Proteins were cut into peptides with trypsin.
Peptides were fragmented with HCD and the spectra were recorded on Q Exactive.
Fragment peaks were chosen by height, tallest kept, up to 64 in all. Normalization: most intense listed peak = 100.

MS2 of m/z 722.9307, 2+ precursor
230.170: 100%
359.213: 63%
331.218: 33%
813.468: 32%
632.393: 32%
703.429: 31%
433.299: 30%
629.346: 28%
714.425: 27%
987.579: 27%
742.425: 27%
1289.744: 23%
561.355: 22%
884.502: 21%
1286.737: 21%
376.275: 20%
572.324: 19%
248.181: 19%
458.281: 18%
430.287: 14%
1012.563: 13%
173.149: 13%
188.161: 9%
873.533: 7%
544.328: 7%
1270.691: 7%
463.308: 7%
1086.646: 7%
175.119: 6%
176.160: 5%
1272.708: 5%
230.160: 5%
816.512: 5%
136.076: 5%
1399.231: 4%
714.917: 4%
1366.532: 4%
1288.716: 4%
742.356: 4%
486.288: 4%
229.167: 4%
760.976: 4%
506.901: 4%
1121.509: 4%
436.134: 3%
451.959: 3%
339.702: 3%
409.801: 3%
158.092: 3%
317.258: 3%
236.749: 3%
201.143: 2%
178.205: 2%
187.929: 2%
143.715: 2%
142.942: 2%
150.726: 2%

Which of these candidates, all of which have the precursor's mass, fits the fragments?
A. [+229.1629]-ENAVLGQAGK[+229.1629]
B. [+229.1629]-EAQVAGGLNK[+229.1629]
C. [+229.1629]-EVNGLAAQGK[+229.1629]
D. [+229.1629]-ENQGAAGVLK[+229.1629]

Candidate C: [+229.1629]-EVNGLAAQGK[+229.1629]. Count of matched b and y ions: 7 for A, 3 for B, 17 for C and 3 for D.

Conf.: 99%
Peak identities:
mz,ion
376.275,y1
433.299,y2
561.355,y3
632.393,y4
703.429,y5
816.512,y6
873.533,y7
987.579,y8
1086.646,y9
359.213,b1
458.281,b2
572.324,b3
629.346,b4
742.425,b5
813.468,b6
884.502,b7
1012.563,b8
331.218,a1
430.287,a2
544.328,a3
230.170,intact tag